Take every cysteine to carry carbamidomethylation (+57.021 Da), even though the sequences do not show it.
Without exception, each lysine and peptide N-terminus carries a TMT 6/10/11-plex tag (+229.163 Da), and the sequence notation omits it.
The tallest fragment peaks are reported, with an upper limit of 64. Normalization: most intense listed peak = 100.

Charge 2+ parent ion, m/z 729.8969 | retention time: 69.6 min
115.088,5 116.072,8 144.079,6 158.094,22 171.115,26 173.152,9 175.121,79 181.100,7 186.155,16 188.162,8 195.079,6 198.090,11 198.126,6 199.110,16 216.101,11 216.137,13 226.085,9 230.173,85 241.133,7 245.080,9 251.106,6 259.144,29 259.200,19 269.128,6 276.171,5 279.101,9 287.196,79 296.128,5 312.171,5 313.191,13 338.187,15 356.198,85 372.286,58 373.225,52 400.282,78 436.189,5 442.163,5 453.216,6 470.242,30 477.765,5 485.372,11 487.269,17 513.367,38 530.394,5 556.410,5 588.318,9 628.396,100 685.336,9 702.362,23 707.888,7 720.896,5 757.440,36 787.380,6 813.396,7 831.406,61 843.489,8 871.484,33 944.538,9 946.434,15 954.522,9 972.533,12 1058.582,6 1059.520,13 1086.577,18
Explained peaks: 628.396 (b4) | 356.198 (y3-NH3) | 230.173 (tag ion) | 287.196 (b1) | 175.121 (y1) | 400.282 (b2) | 831.406 (y7) | 372.286 (a2) | 373.225 (y3) | 513.367 (b3) | 757.440 (b5) | 871.484 (b6) | 470.242 (y4-NH3) | 259.144 (y2-NH3) | 171.115 (int(PT-CO)) | 702.362 (y6) | 158.094 (y1-NH3) | 259.200 (a1) | 1086.577 (b8) | 487.269 (y4) | 199.110 (int(PT)) | 946.434 (y8) | 1059.520 (y9) | 972.533 (b7) | 216.101 (int(NT)) | 485.372 (a3) | 198.090 (int(NT-H2O)) | 588.318 (y5) | 944.538 (a7) | 245.080 (int(DE)) | 685.336 (y6-NH3) | 954.522 (b7-H2O) | 843.489 (a6) | 181.100 (int(PT-H2O)) | 813.396 (y7-H2O) | 1058.582 (a8) | 720.896 (prec-H2O^2) | 276.171 (y2)
Rank 1: GLLDENTNPTR (secure, 99%)
Calculated monoisotopic mass: 1457.7677 Da; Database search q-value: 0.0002; Source protein: Aldehyde oxidase and xanthine dehydrogenase molybdopterin binding (Dhaf_3146, B8G1B6); Protein's organism: Desulfitobacterium hafniense; Residues whose order the peaks leave open: none

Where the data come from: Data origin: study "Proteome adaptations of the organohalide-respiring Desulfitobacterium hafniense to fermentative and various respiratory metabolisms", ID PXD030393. Taxonomy: Desulfitobacterium hafniense DCB-2. Experimental condition: strain: DCB-2; material: cells; extract: OFF-Gel peptide fraction; fraction: 01. The peptides result from digestion with trypsin. Fragmentation: HCD; instrument: Orbitrap Fusion Lumos.